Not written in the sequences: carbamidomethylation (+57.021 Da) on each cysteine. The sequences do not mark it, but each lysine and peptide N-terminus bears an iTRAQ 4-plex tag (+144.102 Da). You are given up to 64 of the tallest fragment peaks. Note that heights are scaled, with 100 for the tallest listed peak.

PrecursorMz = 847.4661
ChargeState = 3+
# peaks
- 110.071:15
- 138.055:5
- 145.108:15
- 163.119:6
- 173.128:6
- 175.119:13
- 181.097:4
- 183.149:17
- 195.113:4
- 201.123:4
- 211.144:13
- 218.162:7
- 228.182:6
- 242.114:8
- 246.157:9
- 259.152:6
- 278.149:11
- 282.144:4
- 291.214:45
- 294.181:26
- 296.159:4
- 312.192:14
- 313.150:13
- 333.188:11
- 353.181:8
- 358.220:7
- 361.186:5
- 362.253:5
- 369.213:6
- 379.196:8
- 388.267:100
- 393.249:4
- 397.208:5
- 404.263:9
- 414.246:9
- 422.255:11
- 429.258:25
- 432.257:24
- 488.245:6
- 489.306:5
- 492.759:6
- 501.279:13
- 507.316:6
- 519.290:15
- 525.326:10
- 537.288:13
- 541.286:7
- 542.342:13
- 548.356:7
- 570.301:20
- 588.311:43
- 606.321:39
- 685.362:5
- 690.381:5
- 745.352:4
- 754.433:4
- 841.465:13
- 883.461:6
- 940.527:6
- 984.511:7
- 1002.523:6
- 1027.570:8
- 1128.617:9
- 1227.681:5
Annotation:
- y1 +K, 291.214
- y2 +P, 388.267
- y3 +H, 525.326
- y5 +TQ, 754.433
- y6 +S, 841.465
- y7 +V, 940.527
- y8 +S, 1027.570
- y9 +T, 1128.617
- y10 +V, 1227.681
- b1 +T, 246.157
- b2 +S, 333.188
- b3 +V, 432.257
- b4 +S, 519.290
- b5 +S, 606.321
- b9, 1002.523
- y3-18, 507.316
- b3-18, 414.246
- b4-18, 501.279
- b5-18, 588.311
- b6-18, 685.362
- b8-18, 883.461
- b9-18, 984.511
- a1, 218.162
- a3, 404.263
- internal-TV-28, 173.128
- internal-PL-28, 183.149
- internal-PP, 195.113
- internal-TV, 201.123
- internal-PL, 211.144
- internal-PPT-18, 278.149
- internal-SPP, 282.144
- internal-TPL-18, 294.181
- internal-PPT, 296.159
- internal-TPL, 312.192
- internal-PPTT, 397.208
- immonium H, 110.071
- whole tag, 145.108
Match: TSVSSPPTTPLTVTSVSTQHPK
Confidence in the match: 0.99
Modified residues: only the fixed ones | Calculated monoisotopic mass: 2539.3737 Da | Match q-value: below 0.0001 | From protein: Mucin-2 (Muc5b, E9Q5I3) | Observed mass: 2539.376 Da

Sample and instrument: Species: Mus musculus. Conditions of this sample: material: sperm; itraq mix: Cmtm4 knockout and wild type. The peptides come from proteins digested with trypsin. Which instrument? Q Exactive.